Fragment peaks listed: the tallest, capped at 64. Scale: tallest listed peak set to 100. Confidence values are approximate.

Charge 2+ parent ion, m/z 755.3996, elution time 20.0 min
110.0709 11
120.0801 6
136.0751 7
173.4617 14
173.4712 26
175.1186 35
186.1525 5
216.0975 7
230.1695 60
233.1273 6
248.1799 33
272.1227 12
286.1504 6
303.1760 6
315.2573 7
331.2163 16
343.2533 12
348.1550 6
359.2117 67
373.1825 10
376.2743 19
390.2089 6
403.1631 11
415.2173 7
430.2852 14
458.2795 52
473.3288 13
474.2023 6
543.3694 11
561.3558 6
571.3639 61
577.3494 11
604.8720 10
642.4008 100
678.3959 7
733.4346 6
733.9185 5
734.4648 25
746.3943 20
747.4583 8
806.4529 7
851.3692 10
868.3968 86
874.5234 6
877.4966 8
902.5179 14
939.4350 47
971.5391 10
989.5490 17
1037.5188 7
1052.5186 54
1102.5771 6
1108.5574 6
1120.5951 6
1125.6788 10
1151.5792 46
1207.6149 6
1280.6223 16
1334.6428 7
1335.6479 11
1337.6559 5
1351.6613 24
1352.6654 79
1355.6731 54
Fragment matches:
| m/z | ion |
|---|---|
| 175.1186 | y1+ |
| 303.1760 | y2+ |
| 390.2089 | y3+ |
| 868.3968 | y7+ |
| 939.4350 | y8+ |
| 1052.5186 | y9+ |
| 1151.5792 | y10+ |
| 359.2117 | b1+ |
| 458.2795 | b2+ |
| 571.3639 | b3+ |
| 642.4008 | b4+ |
| 902.5179 | b6+ |
| 989.5490 | b7+ |
| 1120.5951 | b8+ |
| 1207.6149 | b9+ |
| 286.1504 | y2-NH3+ |
| 373.1825 | y3-NH3+ |
| 851.3692 | y7-NH3+ |
| 971.5391 | b7-H2O+ |
| 1102.5771 | b8-H2O+ |
| 331.2163 | a1+ |
| 430.2852 | a2+ |
| 543.3694 | a3+ |
| 874.5234 | a6+ |
| 746.3943 | p-H2O++ |
| 216.0975 | int SQ |
| 348.1550 | int PYS |
| 136.0751 | Imm-Y |
| 230.1695 | tag ion |
Suggested sequence: [TMT6plex]-EVLAPYSMSQR (prob. 0.99)
PTMs: a TMT 6/10/11-plex tag on the N-terminus; Precursor mass error: -0.9 ppm; Matched intensity: 61%; Bond coverage: 9 of 10; Protein: Phosphatidylethanolamine N-methyltransferase (CTHT_0033810, G0S5W0); Organism: Chaetomium thermophilum

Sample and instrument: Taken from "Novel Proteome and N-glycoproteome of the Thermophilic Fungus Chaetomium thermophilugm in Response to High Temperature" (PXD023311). The biological source of the sample is Thermochaetoides thermophila. For digestion, trypsin was used. Setup: Q Exactive Plus, HCD.